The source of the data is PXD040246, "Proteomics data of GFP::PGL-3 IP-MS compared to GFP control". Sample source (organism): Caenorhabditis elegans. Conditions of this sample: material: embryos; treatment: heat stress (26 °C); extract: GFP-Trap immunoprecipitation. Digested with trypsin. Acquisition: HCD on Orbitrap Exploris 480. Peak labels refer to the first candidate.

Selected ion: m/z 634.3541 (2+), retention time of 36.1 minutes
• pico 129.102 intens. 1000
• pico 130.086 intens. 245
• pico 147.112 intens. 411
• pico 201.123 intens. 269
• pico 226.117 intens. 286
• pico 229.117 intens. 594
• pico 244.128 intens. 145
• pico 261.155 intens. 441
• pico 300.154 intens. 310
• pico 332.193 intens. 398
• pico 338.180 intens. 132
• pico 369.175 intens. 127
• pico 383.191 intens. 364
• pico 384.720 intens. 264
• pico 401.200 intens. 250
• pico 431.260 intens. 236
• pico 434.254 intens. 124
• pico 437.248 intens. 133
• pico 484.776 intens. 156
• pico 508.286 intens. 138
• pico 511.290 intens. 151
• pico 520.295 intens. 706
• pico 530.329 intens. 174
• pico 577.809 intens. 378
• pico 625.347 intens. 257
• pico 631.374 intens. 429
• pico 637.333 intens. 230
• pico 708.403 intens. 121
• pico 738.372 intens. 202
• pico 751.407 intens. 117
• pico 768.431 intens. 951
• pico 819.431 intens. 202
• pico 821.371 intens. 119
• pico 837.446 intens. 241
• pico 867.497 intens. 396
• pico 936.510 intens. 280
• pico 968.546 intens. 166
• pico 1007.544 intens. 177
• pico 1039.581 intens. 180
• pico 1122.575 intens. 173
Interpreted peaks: 129.102 = y1-H2O; 130.086 = y1-NH3; 147.112 = y1; 201.123 = a2; 229.117 = b2; 244.128 = y2-NH3; 261.155 = y2; 300.154 = b3; 332.193 = y3; 338.180 = internal-TVH; 383.191 = b4-H2O; 384.720 = y7(2+); 401.200 = b4; 431.260 = y4; 434.254 = y8(2+); 437.248 = internal-VHTV; 484.776 = y9(2+); 511.290 = y10-H2O(2+); 520.295 = y10(2+); 530.329 = y5; 577.809 = y11(2+); 625.347 = p-H2O(2+); 631.374 = y6; 637.333 = b6; 738.372 = b7; 751.407 = y7-NH3; 768.431 = y7; 819.431 = b8-H2O; 837.446 = b8; 867.497 = y8; 936.510 = b9; 968.546 = y9; 1007.544 = b10; 1039.581 = y10
Likeliest peptide: LDATVHTVVANK
Confidence: 99%
Modifications: none
Chemical formula: C55H94N16O18
Calculated monoisotopic mass: 1266.6932 Da
Mass error: +0.4 ppm
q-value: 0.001
Protein match: Protein disulfide-isomerase A6 homolog (pdi-6, Q11067)
Position in protein: 220-231
Observed mass: 1266.694 Da
Order not fixed by the main ion series: none